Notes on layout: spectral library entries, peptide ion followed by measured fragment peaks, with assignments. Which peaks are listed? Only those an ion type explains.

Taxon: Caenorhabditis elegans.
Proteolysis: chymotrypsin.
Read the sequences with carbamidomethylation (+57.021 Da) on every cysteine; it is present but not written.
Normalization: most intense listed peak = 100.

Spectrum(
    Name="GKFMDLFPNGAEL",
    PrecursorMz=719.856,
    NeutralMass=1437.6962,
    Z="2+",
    mz_array=[132.102,186.123,212.104,243.134,258.109,269.125,340.162,360.160,394.143,469.205,507.228,554.269,579.262,600.301,654.297,674.334,692.347,730.346,747.372,811.417,821.402,839.414,1107.528,1178.556],
    intensity_array=[23.4,15.4,31.4,100.0,11.4,44.8,30.7,11.0,21.9,34.6,13.0,15.2,17.3,57.3,14.6,11.1,34.6,11.0,12.8,13.6,12.3,54.6,18.7,20.1],
    label=["y1+","b2+","internal PN","y2-H2O+","internal GAE","internal PNG","internal PNGA","internal MDL","internal FMD","internal PNGAE","internal FMDL","b10++","b5+","y6+","b12++","b6-H2O+","b6+","y7-NH3+","y7+","a7+","b7-H2O+","b7+","b10+","b11+"]
)
Certainty: 0.99